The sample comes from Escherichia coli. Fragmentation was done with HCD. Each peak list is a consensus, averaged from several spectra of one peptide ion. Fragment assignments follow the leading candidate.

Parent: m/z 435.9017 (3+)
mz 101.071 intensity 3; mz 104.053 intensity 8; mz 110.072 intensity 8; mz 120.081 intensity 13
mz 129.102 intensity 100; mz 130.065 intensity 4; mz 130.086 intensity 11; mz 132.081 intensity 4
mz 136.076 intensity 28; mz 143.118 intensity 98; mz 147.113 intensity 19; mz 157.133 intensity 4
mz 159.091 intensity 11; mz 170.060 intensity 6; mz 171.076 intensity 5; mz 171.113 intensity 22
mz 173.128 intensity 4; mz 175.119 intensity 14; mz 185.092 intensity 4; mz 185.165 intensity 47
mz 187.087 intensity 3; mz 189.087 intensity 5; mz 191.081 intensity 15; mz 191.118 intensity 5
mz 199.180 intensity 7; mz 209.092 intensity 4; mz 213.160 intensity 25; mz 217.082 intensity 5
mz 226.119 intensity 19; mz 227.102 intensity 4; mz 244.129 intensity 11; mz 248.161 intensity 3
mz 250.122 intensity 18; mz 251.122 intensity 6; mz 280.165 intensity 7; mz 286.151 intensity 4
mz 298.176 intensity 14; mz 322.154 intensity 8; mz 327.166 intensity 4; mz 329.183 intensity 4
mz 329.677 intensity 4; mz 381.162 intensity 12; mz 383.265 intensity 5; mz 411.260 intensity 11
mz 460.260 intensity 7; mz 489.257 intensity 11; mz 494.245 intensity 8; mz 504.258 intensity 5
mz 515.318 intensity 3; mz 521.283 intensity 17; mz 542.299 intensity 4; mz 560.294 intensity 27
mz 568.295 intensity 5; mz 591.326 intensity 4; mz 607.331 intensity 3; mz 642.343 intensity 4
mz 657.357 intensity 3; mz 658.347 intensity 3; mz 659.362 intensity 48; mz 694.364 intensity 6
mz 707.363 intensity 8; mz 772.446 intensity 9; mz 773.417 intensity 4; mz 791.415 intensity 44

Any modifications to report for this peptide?
No, nothing to report.

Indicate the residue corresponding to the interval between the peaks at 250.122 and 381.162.
The distance between the peaks is 131.040, which fits the residue mass of methionine (M), 131.040.

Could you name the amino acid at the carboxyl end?
Lysine (K).

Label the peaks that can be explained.
129.10 is y1-H2O; 143.12 is a2; 791.42 is y7; 171.11 is b2; 147.11 is y1; 250.12 is y2; 298.18 is int(PSL); 381.16 is y3; 130.09 is y1-NH3; 411.26 is int(PSLL); 494.25 is y4; 104.05 is immonium M; 280.17 is int(PSL-H2O); 460.26 is y8++; 694.36 is y6; 251.12 is y2 isotope; 568.30 is y10++; 542.30 is int(PSLLM); 607.33 is y5

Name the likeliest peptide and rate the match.
AVTDKPSLLMCK [confident, 99%]

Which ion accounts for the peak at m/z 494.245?
For m/z 494.245, the assignment is y4: the last 4 residues (LMCK), charge 1+.

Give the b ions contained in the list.
b2.